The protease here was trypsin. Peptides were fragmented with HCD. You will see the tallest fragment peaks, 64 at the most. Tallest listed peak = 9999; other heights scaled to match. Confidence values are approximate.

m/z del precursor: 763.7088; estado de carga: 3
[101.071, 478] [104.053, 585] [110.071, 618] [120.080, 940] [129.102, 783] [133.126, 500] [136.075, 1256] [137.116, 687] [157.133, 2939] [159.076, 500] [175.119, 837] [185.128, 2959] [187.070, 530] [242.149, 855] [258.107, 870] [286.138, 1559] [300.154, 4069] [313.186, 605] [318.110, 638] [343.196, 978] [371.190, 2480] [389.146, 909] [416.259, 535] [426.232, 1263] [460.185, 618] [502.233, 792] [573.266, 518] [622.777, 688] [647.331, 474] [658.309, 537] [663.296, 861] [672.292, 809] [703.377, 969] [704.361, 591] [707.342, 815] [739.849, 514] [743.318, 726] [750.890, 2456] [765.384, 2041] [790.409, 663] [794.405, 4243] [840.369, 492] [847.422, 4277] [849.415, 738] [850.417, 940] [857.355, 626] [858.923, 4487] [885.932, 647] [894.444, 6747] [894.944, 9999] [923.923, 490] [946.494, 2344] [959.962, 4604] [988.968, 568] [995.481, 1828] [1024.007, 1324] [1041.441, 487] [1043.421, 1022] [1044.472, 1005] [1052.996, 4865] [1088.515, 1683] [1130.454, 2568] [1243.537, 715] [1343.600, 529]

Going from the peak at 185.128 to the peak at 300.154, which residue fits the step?
The gap comes to 115.026. The residue that fits is aspartate (D), residue mass 115.027.

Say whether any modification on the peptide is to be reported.
No, none.

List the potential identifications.
LADAMAESPSRDVVGSGTELQR
Estimated probability: 0.99

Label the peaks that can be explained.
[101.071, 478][immonium Q] [104.053, 585][immonium M] [110.071, 618][n/a] [120.080, 940][n/a] [129.102, 783][n/a] [133.126, 500][n/a] [136.075, 1256][n/a] [137.116, 687][n/a] [157.133, 2939][a2] [159.076, 500][internal GT] [175.119, 837][y1] [185.128, 2959][b2] [187.070, 530][internal AD] [242.149, 855][internal LQ] [258.107, 870][internal ADA] [286.138, 1559][n/a] [300.154, 4069][b3] [313.186, 605][n/a] [318.110, 638][internal DAM] [343.196, 978][a4] [371.190, 2480][b4] [389.146, 909][internal ADAM] [416.259, 535][y3] [426.232, 1263][n/a] [460.185, 618][n/a] [502.233, 792][b5] [573.266, 518][b6] [622.777, 688][b12^2] [647.331, 474][n/a] [658.309, 537][n/a] [663.296, 861][n/a] [672.292, 809][n/a] [703.377, 969][y6] [704.361, 591][n/a] [707.342, 815][n/a] [739.849, 514][n/a] [743.318, 726][n/a] [750.890, 2456][y14^2] [765.384, 2041][n/a] [790.409, 663][y7] [794.405, 4243][y15^2] [840.369, 492][n/a] [847.422, 4277][y8] [849.415, 738][n/a] [850.417, 940][y16-17^2] [857.355, 626][n/a] [858.923, 4487][y16^2] [885.932, 647][y17-17^2] [894.444, 6747][y17^2] [894.944, 9999][y17^2 13C] [923.923, 490][n/a] [946.494, 2344][y9] [959.962, 4604][y18^2] [988.968, 568][n/a] [995.481, 1828][y19^2] [1024.007, 1324][n/a] [1041.441, 487][n/a] [1043.421, 1022][n/a] [1044.472, 1005][y20-17^2] [1052.996, 4865][y20^2] [1088.515, 1683][y21^2] [1130.454, 2568][n/a] [1243.537, 715][n/a] [1343.600, 529][n/a]

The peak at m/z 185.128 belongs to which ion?
m/z 185.128 corresponds to b2, i.e. the first 2 residues (LA), charge 1+.

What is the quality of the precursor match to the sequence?
Referenced to the computed m/z of 763.7095, the error is -0.9 ppm.

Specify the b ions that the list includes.
b2, b3, b4, b5, b6 and b12.